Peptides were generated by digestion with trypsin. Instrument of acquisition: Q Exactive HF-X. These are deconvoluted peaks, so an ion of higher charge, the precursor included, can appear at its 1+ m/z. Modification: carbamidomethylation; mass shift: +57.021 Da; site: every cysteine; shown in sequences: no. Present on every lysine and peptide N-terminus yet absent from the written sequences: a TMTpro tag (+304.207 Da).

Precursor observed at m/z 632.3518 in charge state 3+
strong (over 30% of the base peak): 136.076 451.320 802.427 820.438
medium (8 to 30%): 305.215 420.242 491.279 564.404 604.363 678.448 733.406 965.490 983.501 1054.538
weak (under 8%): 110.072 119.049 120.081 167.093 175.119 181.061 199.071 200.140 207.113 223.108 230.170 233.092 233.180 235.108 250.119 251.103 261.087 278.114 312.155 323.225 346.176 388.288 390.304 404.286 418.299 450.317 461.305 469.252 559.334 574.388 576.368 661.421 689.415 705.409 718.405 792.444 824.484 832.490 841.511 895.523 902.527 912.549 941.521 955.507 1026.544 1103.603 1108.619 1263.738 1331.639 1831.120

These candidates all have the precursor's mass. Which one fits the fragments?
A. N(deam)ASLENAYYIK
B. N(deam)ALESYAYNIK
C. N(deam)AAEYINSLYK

N(deam)ALESYAYNIK (B). Matched b and y ions: 6 for A, 13 for B and 3 for C.

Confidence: 99%
Peak identities:
- y1, 451.320
- y2, 564.404
- y3, 678.448
- y4, 841.511
- y5, 912.549
- b1, 420.242
- b2, 491.279
- b3, 604.363
- b4, 733.406
- b5, 820.438
- b6, 983.501
- b7, 1054.538
- b9, 1331.639
- y3-NH3, 661.421
- y4-NH3, 824.484
- y5-NH3, 895.523
- b5-H2O, 802.427
- b6-H2O, 965.490
- a3, 576.368
- a4, 705.409
- a5, 792.444
- a6, 955.507
- a7, 1026.544
- internal YA-CO, 207.113
- internal SY-CO, 223.108
- internal SY-H2O, 233.092
- internal YA, 235.108
- internal YN-CO, 250.119
- internal SY, 251.103
- internal YN, 278.114
- immonium Y, 136.076
- tag ion, 305.215